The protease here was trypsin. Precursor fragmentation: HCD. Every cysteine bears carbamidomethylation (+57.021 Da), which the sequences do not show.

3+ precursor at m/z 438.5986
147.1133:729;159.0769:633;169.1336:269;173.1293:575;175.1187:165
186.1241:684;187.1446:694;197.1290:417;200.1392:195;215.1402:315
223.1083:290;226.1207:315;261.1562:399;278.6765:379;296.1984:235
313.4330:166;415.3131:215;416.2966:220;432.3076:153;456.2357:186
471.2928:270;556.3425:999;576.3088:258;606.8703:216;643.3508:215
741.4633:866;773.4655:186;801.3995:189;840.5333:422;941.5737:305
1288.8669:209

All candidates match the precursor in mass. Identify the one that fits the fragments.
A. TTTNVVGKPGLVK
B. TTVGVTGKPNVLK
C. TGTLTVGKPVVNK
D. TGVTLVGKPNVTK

C fits best.

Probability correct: 99%
Ion assignments: 147.1133 = y(1) | 261.1562 = y(2) | 556.3425 = y(5) | 278.6765 = y(5)(2+) | 741.4633 = y(7) | 840.5333 = y(8) | 941.5737 = y(9) | 471.2928 = y(9)(2+) | 606.8703 = y(12)(2+) | 159.0769 = b(2) | 169.1336 = int PV-28 | 186.1241 = int GK | 187.1446 = int TL-28 | 197.1290 = int PV | 215.1402 = int TL | 296.1984 = int PVV